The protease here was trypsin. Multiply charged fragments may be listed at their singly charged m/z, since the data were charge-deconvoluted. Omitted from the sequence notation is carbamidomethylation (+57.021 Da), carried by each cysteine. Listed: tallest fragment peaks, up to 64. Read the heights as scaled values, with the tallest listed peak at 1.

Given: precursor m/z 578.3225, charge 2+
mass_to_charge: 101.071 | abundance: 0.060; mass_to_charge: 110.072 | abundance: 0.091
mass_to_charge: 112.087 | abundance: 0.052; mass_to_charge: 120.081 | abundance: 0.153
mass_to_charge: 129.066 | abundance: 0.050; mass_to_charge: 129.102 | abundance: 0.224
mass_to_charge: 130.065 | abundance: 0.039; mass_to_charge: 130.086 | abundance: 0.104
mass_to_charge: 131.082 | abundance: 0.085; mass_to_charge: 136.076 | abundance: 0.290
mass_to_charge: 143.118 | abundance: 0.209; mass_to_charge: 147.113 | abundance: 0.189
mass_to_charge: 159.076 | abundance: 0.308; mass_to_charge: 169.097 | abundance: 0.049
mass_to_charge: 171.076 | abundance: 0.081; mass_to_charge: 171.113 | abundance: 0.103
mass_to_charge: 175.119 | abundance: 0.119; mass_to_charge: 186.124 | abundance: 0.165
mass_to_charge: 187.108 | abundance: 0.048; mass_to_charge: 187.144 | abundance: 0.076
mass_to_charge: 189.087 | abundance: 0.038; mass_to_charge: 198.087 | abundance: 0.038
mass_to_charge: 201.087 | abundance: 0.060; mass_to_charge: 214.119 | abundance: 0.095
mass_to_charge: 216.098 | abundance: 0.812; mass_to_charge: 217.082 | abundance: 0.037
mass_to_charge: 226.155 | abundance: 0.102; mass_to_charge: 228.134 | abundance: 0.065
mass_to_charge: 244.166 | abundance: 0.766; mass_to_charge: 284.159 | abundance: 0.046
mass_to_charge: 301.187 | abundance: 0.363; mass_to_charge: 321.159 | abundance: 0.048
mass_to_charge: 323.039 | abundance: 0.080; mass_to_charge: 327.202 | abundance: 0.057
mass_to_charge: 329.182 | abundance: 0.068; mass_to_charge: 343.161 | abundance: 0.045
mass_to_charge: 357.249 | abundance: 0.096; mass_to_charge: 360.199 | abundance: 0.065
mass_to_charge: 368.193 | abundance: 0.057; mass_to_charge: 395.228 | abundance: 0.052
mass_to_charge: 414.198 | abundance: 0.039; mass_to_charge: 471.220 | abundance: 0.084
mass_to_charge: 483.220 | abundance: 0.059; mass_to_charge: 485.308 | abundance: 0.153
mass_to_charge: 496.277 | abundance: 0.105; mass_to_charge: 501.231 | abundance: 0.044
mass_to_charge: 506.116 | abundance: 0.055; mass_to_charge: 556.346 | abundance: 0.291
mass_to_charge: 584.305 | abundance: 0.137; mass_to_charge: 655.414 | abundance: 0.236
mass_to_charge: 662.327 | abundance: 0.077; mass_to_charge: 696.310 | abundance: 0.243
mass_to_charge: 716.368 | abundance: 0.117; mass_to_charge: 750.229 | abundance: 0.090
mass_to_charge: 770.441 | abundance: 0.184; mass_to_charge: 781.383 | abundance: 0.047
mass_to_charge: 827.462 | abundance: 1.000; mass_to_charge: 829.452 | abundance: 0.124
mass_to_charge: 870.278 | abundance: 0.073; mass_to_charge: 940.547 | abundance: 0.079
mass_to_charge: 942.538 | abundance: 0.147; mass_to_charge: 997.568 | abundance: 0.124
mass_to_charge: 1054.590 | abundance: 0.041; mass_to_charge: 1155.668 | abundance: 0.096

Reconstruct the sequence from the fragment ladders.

Taking the precursor at m/z 578.3225 with its charge of 2+, we get a neutral mass of 1154.630 Da.

y fragments, read from the C-terminus, starting with one water and one proton (19.018):
y1 147.113: +128.095 = K
y2 244.166: +97.053 = P
y3 357.249: +113.083 = L/I
y 485.308: +128.059 = a gap, perhaps Q, or A + G
y 556.346: +71.038 = A
y 655.414: +99.068 = V
y 770.441: +115.027 = D
y 827.462: +57.021 = G
y 940.547: +113.085 = L/I
y 997.568: +57.021 = G
y 1054.590: +57.022 = G
Gap from the last y ion to MH+: 101.05 = T

b series (read from the N-terminus; start 1.007, a proton):
b2 159.076: +158.069 = a gap, perhaps A + S, or G + T
b3 216.098: +57.022 = G
b4 329.182: +113.084 = L/I
b6 501.231: +172.049 = a gap, perhaps D + G

From these steps alone: TGGLGDVA(128.059 Da)LPK. Read L as L or I.

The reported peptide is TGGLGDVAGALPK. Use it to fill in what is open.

128.059: GA, 128.059 by calculation
Whole peptide: calculated 1154.630 Da, measured 1154.630.

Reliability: 99%
Peaks accounted for:
147.113 y1
244.166 y2
357.249 y3
485.308 y5
556.346 y6
655.414 y7
770.441 y8
827.462 y9
940.547 y10
997.568 y11
1054.590 y12
159.076 b2
216.098 b3
329.182 b4
501.231 b6
129.102 y1-H2O
130.086 y1-NH3
226.155 y2-H2O
198.087 b3-H2O
368.193 b5-H2O
483.220 b6-H2O
781.383 b10-H2O
131.082 a2
301.187 a4
101.071 AG-CO internal
129.066 AG internal
143.118 GL-CO internal
171.113 GL internal
228.134 GGL internal
343.161 GLGD internal